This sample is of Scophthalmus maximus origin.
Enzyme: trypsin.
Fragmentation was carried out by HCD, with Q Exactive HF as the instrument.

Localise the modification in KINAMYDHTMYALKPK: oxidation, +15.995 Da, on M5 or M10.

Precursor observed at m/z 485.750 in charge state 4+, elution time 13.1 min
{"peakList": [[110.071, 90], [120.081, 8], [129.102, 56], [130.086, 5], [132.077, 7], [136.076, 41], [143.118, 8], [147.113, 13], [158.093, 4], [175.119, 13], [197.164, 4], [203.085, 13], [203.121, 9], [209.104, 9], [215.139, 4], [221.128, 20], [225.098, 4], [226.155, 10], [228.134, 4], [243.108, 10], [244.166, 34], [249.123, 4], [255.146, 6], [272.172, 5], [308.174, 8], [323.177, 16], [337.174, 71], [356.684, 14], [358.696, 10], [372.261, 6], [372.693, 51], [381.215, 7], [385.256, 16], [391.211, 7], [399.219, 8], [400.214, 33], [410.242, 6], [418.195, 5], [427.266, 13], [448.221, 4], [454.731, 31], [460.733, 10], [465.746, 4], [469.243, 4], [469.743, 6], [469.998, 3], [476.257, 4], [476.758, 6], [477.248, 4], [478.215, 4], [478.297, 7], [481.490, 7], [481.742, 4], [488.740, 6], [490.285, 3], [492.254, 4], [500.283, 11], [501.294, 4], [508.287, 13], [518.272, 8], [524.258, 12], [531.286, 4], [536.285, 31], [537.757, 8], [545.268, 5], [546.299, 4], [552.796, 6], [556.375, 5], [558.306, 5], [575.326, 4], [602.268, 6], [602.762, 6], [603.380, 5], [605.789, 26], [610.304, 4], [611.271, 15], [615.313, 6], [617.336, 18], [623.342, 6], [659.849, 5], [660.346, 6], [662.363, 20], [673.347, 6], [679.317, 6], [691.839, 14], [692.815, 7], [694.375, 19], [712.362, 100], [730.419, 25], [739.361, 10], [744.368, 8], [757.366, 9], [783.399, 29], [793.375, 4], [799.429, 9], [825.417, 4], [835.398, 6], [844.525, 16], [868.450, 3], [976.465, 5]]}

The site is M10: KINAMYDHTM(ox)YALKPK. The fragment evidence, y8+++ at 323.177, b9++ at 537.757 and y11++ at 691.839, agrees with M10 but not with M5.

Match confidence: 99%
Explained peaks: immonium H at 110.071; y1-H2O at 129.102; y1-NH3 at 130.086; immonium Y at 136.076; y1 at 147.113; y2-H2O at 226.155; y2 at 244.166; y8+++ at 323.177; y3 at 372.261; b4-NH3 at 410.242; b4 at 427.266; precursor-NH3++++ at 481.490; precursor-NH3++++ isotope at 481.742; b9++ at 537.757; y9++ at 552.796; y5 at 556.375; b5 at 558.306; b10-H2O++ at 602.268; b10-NH3++ at 602.762; y10++ at 610.304; b10++ at 611.271; y11++ at 691.839; b11++ at 692.815; y12++ at 757.366